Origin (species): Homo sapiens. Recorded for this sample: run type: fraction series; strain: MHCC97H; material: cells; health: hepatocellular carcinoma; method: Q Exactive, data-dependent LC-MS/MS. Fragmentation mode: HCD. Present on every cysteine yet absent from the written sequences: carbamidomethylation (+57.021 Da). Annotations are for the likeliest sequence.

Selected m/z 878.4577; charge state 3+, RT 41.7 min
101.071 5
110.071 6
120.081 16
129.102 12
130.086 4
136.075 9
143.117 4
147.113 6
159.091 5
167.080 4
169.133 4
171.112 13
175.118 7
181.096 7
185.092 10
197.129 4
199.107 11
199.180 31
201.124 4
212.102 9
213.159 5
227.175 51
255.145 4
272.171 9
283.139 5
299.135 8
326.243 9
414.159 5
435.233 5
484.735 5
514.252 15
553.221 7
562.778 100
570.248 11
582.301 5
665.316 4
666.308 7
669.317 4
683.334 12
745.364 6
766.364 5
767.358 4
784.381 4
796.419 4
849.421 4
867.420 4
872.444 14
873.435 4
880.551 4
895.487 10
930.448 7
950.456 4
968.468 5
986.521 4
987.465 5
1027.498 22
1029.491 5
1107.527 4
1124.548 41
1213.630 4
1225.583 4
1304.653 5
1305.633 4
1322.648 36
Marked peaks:
m/z 562.778: y9^2
m/z 227.175: b2
m/z 1124.548: y9
m/z 1322.648: y11
m/z 199.180: a2
m/z 1027.498: y8
m/z 120.081: F immonium
m/z 514.252: y8^2
m/z 171.112: int. TP-CO
m/z 570.248: int. PNSN[+0.9840]GV
m/z 199.107: int. TP
m/z 895.487: b9
m/z 136.075: Y immonium
m/z 326.243: b3
m/z 272.171: y2
m/z 212.102: int. PN
m/z 299.135: int. PNS
m/z 181.096: int. TP-H2O
m/z 175.118: y1
m/z 930.448: y7
m/z 745.364: y5
m/z 435.233: y3
m/z 213.159: int. IV
m/z 414.159: int. PNSN[+0.9840]
m/z 283.139: y4-NH3^2
m/z 101.071: Q immonium
m/z 582.301: y4
m/z 1107.527: y9-NH3
m/z 197.129: int. VP
m/z 796.419: b8
m/z 1305.633: y11-NH3
m/z 255.145: y2-NH3
m/z 169.133: int. VP-CO
Possible sequences:
- LIVPNSN[+0.9840]GVITTTPTPPGQYFYPR, 0.85
- LIVPN[+0.9840]SNGVITTTPTPPGQYFYPR, 0.15
Modifications: deamidation on N7 | Formula: C122H185N29O36 | Precursor error: -0.9 ppm | Share of listed intensity explained: 74% | Bonds covered: 13 of 23 | Protein match: Transcription factor JunB (JUNB, P17275) | Protein positions: 90-113 | Measured neutral mass: 2632.351 Da